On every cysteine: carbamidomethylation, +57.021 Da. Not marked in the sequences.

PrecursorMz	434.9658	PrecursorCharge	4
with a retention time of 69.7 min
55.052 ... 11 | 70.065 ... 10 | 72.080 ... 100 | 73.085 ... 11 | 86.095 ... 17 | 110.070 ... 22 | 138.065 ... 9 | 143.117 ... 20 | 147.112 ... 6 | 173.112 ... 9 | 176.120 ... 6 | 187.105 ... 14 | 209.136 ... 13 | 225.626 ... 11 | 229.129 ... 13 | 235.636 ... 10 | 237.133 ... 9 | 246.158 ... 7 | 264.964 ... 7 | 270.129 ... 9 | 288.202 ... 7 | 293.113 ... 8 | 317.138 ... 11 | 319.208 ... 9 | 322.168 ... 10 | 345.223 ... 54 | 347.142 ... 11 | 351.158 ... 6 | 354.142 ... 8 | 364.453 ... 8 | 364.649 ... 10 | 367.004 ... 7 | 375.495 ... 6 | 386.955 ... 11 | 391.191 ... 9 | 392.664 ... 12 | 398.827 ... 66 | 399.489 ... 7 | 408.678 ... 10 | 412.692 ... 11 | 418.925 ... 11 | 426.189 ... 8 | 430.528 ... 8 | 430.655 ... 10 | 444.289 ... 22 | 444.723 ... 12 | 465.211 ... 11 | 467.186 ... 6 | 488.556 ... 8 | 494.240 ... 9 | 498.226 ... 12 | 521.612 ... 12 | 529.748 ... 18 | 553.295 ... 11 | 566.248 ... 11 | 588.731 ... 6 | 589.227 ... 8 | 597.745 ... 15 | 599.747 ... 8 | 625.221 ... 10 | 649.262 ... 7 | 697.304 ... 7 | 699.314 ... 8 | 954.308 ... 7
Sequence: HVDDVIAYGADVVVAR + a potassium ion in place of a proton (+37.956 Da) (site open) (confidence 0.90)
Protein match: Electron transfer flavoprotein alpha subunit (etfA1, I3R858)
Identified fragments:
72.080: Imm-V
345.223: y3
444.289: y4
110.070: Imm-H
529.748: y10²⁺
86.095: Imm-L/I
597.745: b11²⁺
209.136: a2
229.129: y2-NH3
73.085: Imm-V M+1
566.248: b5
173.112: y3²⁺
494.240: y9²⁺
237.133: b2
589.227: b11-H2O²⁺ M+1
246.158: y2
467.186: b4
588.731: b11-H2O²⁺

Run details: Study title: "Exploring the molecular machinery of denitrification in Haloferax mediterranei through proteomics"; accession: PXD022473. The biological source of the sample is Haloferax mediterranei ATCC 33500. Conditions of this sample: strain: R-4 (ATCC 33500); material: membrane fraction (detergent micelles); genotype: wild type; treatment: anaerobic with 50 mM nitrate (denitrifying); time: 6 days anaerobic incubation; medium: 20% salt water with 0.5% yeast extract; extract: Triton X-100 solubilised membrane proteins; method: reversed-phase peptide LC, positive ESI QTOF, Auto MS/MS. Proteins were cut into peptides with trypsin. Fragment ions were generated by CID.